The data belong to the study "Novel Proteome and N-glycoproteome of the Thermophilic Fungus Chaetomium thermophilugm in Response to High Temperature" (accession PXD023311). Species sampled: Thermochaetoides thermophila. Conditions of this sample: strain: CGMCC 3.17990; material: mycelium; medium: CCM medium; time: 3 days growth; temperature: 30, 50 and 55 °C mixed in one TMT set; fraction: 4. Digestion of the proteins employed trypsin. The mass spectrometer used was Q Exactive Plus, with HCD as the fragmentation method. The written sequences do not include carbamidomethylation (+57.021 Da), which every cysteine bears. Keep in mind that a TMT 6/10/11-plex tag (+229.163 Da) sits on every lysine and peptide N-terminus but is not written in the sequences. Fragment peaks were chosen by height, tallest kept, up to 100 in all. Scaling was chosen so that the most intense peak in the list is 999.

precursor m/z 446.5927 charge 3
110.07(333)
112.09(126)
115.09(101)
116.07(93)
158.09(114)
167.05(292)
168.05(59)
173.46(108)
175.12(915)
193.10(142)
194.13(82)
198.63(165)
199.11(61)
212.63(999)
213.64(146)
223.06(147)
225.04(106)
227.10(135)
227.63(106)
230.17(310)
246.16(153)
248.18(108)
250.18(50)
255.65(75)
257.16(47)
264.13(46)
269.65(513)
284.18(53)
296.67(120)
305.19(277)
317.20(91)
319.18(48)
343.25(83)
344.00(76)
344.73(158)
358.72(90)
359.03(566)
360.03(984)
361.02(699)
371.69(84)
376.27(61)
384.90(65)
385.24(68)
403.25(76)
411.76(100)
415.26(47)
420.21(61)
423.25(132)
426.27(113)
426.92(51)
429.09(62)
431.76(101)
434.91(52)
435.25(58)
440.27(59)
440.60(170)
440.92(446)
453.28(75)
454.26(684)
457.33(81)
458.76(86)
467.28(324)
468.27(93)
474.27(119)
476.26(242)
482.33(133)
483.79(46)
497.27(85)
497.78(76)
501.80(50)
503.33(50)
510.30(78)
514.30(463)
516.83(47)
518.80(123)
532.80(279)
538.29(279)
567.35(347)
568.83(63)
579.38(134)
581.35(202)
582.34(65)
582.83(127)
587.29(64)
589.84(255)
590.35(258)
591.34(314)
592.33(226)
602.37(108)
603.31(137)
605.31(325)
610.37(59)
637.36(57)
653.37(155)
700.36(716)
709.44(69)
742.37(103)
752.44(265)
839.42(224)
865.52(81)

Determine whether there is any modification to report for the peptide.
Negative.

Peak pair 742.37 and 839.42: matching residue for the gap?
Subtraction gives 97.05, which matches the residue mass of proline (P) (97.05).

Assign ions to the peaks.
175.12  y1
476.26  y4
605.31  y5
742.37  y6
371.69  y6^2+
839.42  y7
420.21  y7^2+
343.25  b1
250.18  b2^2+
431.76  b5^2+
467.28  b6^2+
532.80  b7^2+
158.09  y1-17
257.16  y2-17
587.29  y5-18
482.33  b2-17
579.38  b3-17
358.72  b4-17^2+
423.25  b5-17^2+
458.76  b6-17^2+
440.92  precursor-17^3+
110.07  Imm-H
112.09  Imm-R-17
230.17  intact tag

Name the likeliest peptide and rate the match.
LRPHEAMVR (confidence 0.99)

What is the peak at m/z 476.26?
m/z 476.26 is due to y4, that is, the last 4 residues (AMVR), charge 1+.